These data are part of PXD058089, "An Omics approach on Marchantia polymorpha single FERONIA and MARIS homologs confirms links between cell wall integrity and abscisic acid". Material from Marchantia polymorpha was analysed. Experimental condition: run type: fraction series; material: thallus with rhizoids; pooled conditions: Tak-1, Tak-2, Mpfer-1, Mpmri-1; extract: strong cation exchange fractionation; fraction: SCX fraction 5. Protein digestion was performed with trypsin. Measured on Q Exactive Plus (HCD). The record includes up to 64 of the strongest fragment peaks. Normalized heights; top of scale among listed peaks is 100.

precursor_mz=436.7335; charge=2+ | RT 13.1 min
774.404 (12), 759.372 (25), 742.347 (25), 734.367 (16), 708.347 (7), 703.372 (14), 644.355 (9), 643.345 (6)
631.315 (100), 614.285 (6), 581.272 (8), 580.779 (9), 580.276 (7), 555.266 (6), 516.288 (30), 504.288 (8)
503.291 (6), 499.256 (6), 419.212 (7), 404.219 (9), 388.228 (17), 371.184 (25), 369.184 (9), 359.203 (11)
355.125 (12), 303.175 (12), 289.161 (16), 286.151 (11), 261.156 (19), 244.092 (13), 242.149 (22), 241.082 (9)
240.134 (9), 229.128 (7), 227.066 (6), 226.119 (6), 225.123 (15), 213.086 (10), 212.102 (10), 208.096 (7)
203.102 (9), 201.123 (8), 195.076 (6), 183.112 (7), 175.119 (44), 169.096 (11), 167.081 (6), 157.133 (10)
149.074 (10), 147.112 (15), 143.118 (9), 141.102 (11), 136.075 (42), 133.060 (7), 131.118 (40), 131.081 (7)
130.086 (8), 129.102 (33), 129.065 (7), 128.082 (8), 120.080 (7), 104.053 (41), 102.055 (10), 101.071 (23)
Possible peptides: {"LQDQVNR": 0.99}
Modifications: none
Chemical formula: C35H61N13O13
Calculated monoisotopic mass: 871.4512 Da
Precursor error: +1.5 ppm
Intensity explained: 38%
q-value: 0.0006
Neutral mass: 871.452 Da
Interpreted peaks: 175.119: y1, 289.161: y2, 388.228: y3, 516.288: y4, 631.315: y5, 759.372: y6, 242.149: b2, 499.256: y4-NH3, 614.285: y5-NH3, 742.347: y6-NH3, 371.184: y6-H2O^2, 225.123: b2-NH3, 101.071: Imm-Q